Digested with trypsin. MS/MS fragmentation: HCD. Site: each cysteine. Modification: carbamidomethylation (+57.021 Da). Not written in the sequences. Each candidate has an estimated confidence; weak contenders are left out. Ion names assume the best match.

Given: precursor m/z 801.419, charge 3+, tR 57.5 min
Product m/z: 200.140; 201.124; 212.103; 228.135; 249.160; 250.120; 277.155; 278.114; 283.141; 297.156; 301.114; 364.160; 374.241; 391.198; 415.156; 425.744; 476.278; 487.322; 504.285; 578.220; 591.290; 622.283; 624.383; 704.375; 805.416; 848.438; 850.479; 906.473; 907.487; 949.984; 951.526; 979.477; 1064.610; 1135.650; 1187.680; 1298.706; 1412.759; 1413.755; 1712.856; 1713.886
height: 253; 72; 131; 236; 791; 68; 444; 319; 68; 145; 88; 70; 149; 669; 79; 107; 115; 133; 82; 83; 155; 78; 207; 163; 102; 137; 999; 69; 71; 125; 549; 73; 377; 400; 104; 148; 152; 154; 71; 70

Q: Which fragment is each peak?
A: y3 at 374.241, y4 at 487.322, y5 at 624.383, y7 at 850.479, y7++ at 425.744, y8 at 951.526, y9 at 1064.610, y10 at 1135.650, y11 at 1298.706, y12 at 1412.759, y15 at 1712.856, y16++ at 906.473, y17++ at 949.984, b2 at 277.155, b3 at 391.198, b4 at 504.285, b7 at 805.416, a2 at 249.160, int NL-CO at 200.140, int LS at 201.124, int NL at 228.135, int YN-CO at 250.120, int YN at 278.114, int DGQ at 301.114, int PEH at 364.160, int DGQN at 415.156, int PEHLN at 591.290, int PEHLNI at 704.375, y12 M+1 at 1413.755

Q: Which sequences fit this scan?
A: LYNLSVDGQNYALTPEHLNIK
Certainty: 99%

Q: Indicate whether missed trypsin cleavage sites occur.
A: No, none.

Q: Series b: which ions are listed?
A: b2, b3, b4 and b7.

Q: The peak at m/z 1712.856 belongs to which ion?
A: Peak m/z 1712.856 -> y15: the last 15 residues (DGQNYALTPEHLNIK), charge 1+.

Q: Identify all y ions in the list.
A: y3, y4, y5, y7, y8, y9, y10, y11, y12, y15, y16 and y17.